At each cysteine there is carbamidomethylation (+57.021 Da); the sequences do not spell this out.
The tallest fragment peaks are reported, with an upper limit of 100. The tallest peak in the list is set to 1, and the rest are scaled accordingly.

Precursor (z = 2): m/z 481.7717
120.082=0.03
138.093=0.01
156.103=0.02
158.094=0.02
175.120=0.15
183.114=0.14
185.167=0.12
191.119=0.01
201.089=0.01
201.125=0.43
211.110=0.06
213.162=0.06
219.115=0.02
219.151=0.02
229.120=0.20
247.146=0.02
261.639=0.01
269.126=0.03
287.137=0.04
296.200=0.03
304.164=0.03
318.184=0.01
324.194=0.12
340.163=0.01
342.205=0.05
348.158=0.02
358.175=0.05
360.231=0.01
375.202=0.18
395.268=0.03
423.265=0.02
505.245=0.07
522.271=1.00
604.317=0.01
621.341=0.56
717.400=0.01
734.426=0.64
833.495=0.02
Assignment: EVLVFAER, 99%
Modifications: none | Formula: C44H71N11O13 | Precursor error: +5.8 ppm | Share of listed intensity explained: 94% | Cleavages seen: 7 of 7 | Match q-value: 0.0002 | Neutral mass: 961.529 Da
Fragment annotation: 120.082 [imm. F] | 158.094 [y1-NH3] | 175.120 [y1] | 185.167 [internal-VL-CO] | 191.119 [internal-FA-CO] | 201.089 [internal-AE] | 201.125 [a2] | 211.110 [b2-H2O] | 213.162 [internal-VL] | 219.115 [internal-FA] | 219.151 [internal-VF-CO] | 229.120 [b2] | 247.146 [internal-VF] | 261.639 [y4²⁺] | 287.137 [y2-NH3] | 304.164 [y2] | 318.184 [internal-VFA] | 324.194 [b3-H2O] | 342.205 [b3] | 348.158 [internal-FAE] | 358.175 [y3-NH3] | 360.231 [internal-LVF] | 375.202 [y3] | 423.265 [b4-H2O] | 505.245 [y4-NH3] | 522.271 [y4] | 604.317 [y5-NH3] | 621.341 [y5] | 717.400 [y6-NH3] | 734.426 [y6] | 833.495 [y7]

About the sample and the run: Protease for the digest: trypsin. Mass spectrometer: Orbitrap Fusion Lumos. Fragmentation method: HCD.